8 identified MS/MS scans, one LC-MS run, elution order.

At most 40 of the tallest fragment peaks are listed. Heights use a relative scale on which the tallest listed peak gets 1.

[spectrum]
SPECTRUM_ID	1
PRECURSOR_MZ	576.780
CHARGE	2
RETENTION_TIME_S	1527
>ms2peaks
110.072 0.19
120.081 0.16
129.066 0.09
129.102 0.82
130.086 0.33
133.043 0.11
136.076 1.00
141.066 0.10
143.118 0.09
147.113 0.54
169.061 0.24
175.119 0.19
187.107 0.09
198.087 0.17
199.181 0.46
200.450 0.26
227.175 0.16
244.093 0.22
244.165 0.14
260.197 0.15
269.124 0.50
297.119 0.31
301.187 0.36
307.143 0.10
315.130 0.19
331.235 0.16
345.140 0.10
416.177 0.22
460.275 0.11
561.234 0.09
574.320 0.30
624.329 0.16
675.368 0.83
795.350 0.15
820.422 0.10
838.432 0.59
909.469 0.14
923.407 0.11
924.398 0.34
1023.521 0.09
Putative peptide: EGGAYTNEAIK (high)
Share of listed intensity explained: 63%
Labelled peaks:
* 147.113 = y1+
* 260.197 = y2+
* 331.235 = y3+
* 460.275 = y4+
* 574.320 = y5+
* 675.368 = y6+
* 838.432 = y7+
* 909.469 = y8+
* 1023.521 = y10+
* 244.093 = b3+
* 315.130 = b4+
* 129.102 = y1-H2O+
* 130.086 = y1-NH3+
* 820.422 = y7-H2O+
* 169.061 = b2-H2O+
* 297.119 = b4-H2O+
* 561.234 = b6-H2O+
* 129.066 = int GA
* 345.140 = int TNE
* 416.177 = int TNEA
* 136.076 = imm. Y

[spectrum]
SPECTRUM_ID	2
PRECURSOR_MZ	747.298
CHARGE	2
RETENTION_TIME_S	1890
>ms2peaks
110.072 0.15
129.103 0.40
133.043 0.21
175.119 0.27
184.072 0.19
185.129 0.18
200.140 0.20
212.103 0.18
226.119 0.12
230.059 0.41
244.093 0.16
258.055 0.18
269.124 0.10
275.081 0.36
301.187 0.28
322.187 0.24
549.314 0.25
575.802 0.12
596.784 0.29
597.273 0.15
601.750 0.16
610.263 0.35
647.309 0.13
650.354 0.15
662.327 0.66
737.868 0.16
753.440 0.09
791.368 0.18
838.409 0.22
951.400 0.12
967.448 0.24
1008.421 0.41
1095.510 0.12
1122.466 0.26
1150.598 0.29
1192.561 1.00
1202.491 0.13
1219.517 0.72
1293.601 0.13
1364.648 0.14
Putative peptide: C[Carbamidomethyl]NPNGC[Carbamidomethyl]EPNEFR (high)
Share of listed intensity explained: 46%
Labelled peaks:
* 175.119 = y1+
* 322.187 = y2+
* 662.327 = y5+
* 791.368 = y6+
* 951.400 = y7+
* 1008.421 = y8+
* 1122.466 = y9+
* 1219.517 = y10+
* 610.263 = y10++
* 275.081 = b2+
* 1202.491 = y10-NH3+
* 601.750 = y10-NH3++
* 258.055 = b2-NH3+
* 133.043 = a1+
* 212.103 = int NP
* 244.093 = int NE
* 269.124 = int PNG
Likely co-fragmented peptide: KATPQESSDNFLR, charge 2, m/z 746.87; its peaks: b2+ 200.140, b3+ 301.187, y4+ 549.314, y7+ 838.409, y8+ 967.448, y9+ 1095.510, y10+ 1192.561, y11+ 1293.601, y12+ 1364.648

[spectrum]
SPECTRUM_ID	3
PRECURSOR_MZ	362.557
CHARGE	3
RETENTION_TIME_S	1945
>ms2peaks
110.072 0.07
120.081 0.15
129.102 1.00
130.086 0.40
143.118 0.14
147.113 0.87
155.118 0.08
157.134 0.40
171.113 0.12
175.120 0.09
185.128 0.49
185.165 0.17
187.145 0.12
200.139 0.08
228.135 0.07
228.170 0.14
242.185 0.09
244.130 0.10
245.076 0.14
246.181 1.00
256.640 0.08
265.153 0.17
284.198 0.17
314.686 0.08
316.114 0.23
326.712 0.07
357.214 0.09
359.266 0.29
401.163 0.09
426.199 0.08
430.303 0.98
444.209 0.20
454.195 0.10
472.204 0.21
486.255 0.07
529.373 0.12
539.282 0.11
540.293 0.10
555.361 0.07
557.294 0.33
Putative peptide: LKDEAVAIVK (high)
Share of listed intensity explained: 80%
Labelled peaks:
* 147.113 = y1+
* 246.181 = y2+
* 359.266 = y3+
* 430.303 = y4+
* 529.373 = y5+
* 242.185 = b2+
* 357.214 = b3+
* 486.255 = b4+
* 557.294 = b5+
* 129.102 = y1-H2O+
* 130.086 = y1-NH3+
* 228.170 = y2-H2O+
* 539.282 = b5-H2O+
* 143.118 = int AV-CO
* 157.134 = int AI-CO
* 171.113 = int AV
* 185.128 = int AI
* 244.130 = int KD
* 245.076 = int DE
* 284.198 = int VAI
* 316.114 = int DEA
* 444.209 = int KDEA

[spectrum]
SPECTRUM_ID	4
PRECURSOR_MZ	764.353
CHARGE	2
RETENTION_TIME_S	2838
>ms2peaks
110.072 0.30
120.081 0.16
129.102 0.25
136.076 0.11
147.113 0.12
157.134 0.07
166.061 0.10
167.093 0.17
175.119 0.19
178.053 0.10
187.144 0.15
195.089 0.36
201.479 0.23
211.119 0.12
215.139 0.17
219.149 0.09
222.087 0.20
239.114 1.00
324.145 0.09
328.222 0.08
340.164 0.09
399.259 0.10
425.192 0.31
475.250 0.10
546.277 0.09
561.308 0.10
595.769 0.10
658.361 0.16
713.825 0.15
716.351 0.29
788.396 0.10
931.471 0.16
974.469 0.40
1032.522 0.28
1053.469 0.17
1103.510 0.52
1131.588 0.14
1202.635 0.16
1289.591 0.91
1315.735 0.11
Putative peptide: THWEGEELAHYR (high)
Share of listed intensity explained: 54%
Labelled peaks:
* 175.119 = y1+
* 546.277 = y4+
* 788.396 = y6+
* 974.469 = y8+
* 1103.510 = y9+
* 1289.591 = y10+
* 713.825 = y11++
* 239.114 = b2+
* 425.192 = b3+
* 1053.469 = b9+
* 595.769 = b10++
* 211.119 = a2+
* 324.145 = int HW
* 110.072 = imm. H
* 136.076 = imm. Y

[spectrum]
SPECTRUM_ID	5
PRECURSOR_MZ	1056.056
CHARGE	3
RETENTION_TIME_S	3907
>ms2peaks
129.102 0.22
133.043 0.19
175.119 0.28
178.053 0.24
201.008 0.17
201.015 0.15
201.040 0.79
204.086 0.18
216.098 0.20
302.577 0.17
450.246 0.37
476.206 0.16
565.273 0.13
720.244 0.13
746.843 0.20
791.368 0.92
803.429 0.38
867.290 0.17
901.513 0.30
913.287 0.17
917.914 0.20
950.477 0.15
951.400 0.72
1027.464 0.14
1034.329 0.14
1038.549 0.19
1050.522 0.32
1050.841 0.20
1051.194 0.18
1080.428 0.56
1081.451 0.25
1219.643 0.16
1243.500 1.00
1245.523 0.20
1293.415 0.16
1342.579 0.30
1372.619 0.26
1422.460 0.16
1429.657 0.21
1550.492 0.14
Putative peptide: C[Carbamidomethyl]DGTTHC[Carbamidomethyl]SDGSDEQNC[Carbamidomethyl]VYEC[Carbamidomethyl]PEDQFR (fairly high)
Share of listed intensity explained: 47%
Labelled peaks:
* 175.119 = y1+
* 450.246 = y3+
* 565.273 = y4+
* 791.368 = y6+
* 951.400 = y7+
* 476.206 = y7++
* 1080.428 = y8+
* 1243.500 = y9+
* 1342.579 = y10+
* 1034.329 = b9+
* 1293.415 = b12+
* 1422.460 = b13+
* 1550.492 = b14+
* 133.043 = a1+

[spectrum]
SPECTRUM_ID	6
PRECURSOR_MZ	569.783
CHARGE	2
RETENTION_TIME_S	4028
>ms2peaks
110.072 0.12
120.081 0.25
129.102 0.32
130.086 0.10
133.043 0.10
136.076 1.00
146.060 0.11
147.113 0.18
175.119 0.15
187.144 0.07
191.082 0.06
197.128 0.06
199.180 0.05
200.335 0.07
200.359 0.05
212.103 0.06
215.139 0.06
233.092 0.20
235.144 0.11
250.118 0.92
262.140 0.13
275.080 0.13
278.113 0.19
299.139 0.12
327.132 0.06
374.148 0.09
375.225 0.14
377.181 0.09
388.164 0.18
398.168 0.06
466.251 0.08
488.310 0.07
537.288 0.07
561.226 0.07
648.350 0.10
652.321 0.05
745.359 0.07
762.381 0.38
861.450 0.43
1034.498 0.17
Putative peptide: NYVNC[Carbamidomethyl]LLDK (high)
Share of listed intensity explained: 67%
Labelled peaks:
* 147.113 = y1+
* 262.140 = y2+
* 375.225 = y3+
* 488.310 = y4+
* 762.381 = y6+
* 861.450 = y7+
* 278.113 = b2+
* 377.181 = b3+
* 129.102 = y1-H2O+
* 130.086 = y1-NH3+
* 745.359 = y6-NH3+
* 250.118 = a2+
* 275.080 = int NC[Carbamidomethyl]
* 374.148 = int VNC[Carbamidomethyl]
* 388.164 = int NC[Carbamidomethyl]L
* 133.043 = imm. C(cam)
* 136.076 = imm. Y

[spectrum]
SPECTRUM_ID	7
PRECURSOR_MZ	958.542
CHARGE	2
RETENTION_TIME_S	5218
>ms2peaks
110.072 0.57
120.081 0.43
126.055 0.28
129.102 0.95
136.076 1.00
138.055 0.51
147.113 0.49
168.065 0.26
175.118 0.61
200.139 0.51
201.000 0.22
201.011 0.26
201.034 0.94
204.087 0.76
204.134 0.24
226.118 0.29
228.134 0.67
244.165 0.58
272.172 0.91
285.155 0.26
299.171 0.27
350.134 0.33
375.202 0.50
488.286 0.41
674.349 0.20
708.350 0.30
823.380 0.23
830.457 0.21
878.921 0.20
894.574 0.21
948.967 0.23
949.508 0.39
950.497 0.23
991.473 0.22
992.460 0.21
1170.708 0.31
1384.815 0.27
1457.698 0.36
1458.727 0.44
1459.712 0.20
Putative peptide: EKHHDVYIVVPTLLPR (fairly high)
Share of listed intensity explained: 22%
Labelled peaks:
* 175.118 = y1+
* 272.172 = y2+
* 894.574 = y8+
* 1384.815 = y12+
* 110.072 = imm. H
* 136.076 = imm. Y

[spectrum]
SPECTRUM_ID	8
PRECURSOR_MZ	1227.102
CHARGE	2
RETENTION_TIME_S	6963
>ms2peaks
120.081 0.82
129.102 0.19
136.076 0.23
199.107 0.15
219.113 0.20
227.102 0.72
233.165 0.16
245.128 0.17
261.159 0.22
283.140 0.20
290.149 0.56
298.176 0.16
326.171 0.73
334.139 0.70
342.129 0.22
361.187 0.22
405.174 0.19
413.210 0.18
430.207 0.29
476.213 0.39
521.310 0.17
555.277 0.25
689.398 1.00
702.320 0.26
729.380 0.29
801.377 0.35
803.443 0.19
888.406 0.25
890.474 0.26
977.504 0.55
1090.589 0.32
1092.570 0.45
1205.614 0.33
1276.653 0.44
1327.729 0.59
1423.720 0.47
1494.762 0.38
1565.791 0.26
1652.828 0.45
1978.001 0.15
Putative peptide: AAFADPEVSAAFADISSNPANFIK (high)
Share of listed intensity explained: 83%
Labelled peaks:
* 521.310 = y4+
* 689.398 = y6+
* 803.443 = y7+
* 890.474 = y8+
* 977.504 = y9+
* 1090.589 = y10+
* 1205.614 = y11+
* 1276.653 = y12+
* 1423.720 = y13+
* 1494.762 = y14+
* 1565.791 = y15+
* 1652.828 = y16+
* 1978.001 = y19+
* 290.149 = b3+
* 361.187 = b4+
* 476.213 = b5+
* 801.377 = b8+
* 888.406 = b9+
* 129.102 = y1-H2O+
* 199.107 = int PE-CO
* 219.113 = int AF
* 227.102 = int PE
* 233.165 = int FI-CO
* 261.159 = int FI
* 283.140 = int NPA
* 326.171 = int PEV
* 334.139 = int FAD
* 342.129 = int DPE
* 405.174 = int AFAD
* 430.207 = int PANF
* 555.277 = int PEVSAA
* 120.081 = imm. F

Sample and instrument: The sample is from Tenebrio molitor. Sample details: material: ovary; time: 1 days post-eclosion. Proteolysis was carried out with trypsin. For these measurements the instrument was Q Exactive HF and fragmentation was done by HCD.